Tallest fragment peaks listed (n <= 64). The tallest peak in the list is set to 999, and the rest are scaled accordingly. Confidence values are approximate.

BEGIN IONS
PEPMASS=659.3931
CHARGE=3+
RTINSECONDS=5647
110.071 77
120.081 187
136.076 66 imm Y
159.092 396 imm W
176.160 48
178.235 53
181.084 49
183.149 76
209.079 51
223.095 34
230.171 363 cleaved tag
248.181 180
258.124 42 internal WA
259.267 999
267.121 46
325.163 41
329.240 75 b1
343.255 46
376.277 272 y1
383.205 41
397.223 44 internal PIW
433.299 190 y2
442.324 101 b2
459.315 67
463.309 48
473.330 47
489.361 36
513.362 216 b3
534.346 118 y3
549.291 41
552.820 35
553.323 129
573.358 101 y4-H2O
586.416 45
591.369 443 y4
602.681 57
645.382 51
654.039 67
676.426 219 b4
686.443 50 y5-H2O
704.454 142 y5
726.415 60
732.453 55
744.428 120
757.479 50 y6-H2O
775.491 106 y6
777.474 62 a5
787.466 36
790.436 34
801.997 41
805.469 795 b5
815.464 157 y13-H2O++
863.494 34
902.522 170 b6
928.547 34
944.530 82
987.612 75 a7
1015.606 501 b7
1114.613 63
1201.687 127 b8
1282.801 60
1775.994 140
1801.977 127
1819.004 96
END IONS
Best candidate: (+229.16)-VIAYEPIWAIGTGK(+229.16) (99%)
Formula: C89[13C]8H152N18[15N]2O23 | Mass error: +1.3 ppm | Explained intensity: 58% | Cleavages seen: 13 of 13 | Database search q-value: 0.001 | Protein's organism: Bacillus subtilis | Cleavage: one end was not made by the enzyme | Residues whose order the peaks leave open: none

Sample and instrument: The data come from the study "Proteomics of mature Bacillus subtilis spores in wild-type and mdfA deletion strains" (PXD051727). In terms of species, the sample is from Bacillus subtilis PY79. Spores lysed in 8 M urea, reduced with TCEP, alkylated with chloroacetamide, digested with LysC and trypsin, C18 desalted, TMT10plex labelled, high-pH reversed-phase fractionated into 8 fractions; nano-UPLC C18 with Orbitrap Fusion Lumos HCD data-dependent acquisition. Conditions of this sample: strain: PY79; material: mature spores; extract: high pH reversed-phase peptide fraction; fraction: 7. The protease here was trypsin.